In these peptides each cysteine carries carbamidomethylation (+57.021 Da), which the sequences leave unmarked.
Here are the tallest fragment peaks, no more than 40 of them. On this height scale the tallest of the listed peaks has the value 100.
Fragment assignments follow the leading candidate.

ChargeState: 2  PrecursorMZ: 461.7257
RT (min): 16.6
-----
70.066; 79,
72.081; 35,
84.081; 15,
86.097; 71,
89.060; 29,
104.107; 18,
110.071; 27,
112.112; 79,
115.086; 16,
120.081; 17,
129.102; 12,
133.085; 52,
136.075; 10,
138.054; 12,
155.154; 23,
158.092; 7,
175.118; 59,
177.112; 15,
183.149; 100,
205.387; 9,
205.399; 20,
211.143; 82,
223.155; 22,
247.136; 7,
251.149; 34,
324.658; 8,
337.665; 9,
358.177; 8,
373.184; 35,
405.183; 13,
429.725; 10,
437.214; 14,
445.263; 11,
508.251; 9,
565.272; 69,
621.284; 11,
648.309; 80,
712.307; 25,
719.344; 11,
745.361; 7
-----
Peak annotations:
| m/z | ion |
|---|---|
| 175.118 | y1 +R |
| 437.214 | y3 +FD |
| 508.251 | y4 +A |
| 565.272 | y5 +G |
| 712.307 | y6 +M[Oxidation] |
| 211.143 | b2 +[Delta:H(2)C(2)]-IA |
| 358.177 | b3 +M[Oxidation] |
| 158.092 | y1-NH3 |
| 648.309 | y6-CH4SO |
| 719.344 | y7-CH4SO |
| 112.112 | a1 |
| 183.149 | a2 |
| 429.725 | parent-CH4SO^2 |
| 86.097 | immonium L/I |
| 120.081 | immonium F |
Possible sequences: {"[Delta:H(2)C(2)]-IAM[Oxidation]GAFDR": "likely"}

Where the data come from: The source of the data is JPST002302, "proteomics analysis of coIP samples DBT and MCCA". Sample origin: Mus musculus. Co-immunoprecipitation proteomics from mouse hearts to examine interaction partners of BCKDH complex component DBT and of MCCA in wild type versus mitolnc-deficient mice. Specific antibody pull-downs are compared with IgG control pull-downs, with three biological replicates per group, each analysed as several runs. Conditions of this sample: treatment: anti-MCCA antibody pull-down. Protein cleavage by trypsin. The mass spectrometer used was Q Exactive, with HCD as the fragmentation method.